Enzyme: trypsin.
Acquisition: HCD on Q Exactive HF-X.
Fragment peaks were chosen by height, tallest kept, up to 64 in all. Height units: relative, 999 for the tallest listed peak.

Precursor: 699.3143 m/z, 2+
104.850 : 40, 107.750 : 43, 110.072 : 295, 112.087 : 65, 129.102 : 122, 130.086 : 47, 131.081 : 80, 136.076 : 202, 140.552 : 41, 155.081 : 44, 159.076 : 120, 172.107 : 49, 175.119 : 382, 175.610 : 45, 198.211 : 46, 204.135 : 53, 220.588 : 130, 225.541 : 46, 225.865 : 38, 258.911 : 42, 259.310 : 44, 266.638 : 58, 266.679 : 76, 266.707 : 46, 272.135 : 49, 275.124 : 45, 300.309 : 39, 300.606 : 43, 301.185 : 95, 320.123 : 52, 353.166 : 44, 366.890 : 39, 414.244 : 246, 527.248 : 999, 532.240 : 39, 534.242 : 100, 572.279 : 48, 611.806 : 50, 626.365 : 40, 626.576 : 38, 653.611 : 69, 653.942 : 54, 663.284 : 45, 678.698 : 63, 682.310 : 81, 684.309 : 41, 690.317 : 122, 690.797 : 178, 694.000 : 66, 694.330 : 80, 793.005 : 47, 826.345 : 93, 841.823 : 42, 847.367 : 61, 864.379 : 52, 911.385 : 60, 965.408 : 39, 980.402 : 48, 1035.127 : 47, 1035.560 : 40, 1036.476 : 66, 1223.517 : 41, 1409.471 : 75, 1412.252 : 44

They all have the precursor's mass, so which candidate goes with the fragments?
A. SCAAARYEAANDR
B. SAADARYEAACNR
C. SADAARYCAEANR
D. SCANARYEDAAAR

B: SAADARYEAACNR.

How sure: near certain
Fragment ions:
175.119	y1
534.242	y5
663.284	y6
826.345	y7
527.248	y9^2
159.076	b2
572.279	b6
864.379	b8
1223.517	b12
272.135	y2-17
965.408	y8-17
1036.476	y9-17
847.367	b8-17
131.081	a2
690.317	prec-18^2
690.797	prec-17^2
112.087	R-17 immonium
136.076	Y immonium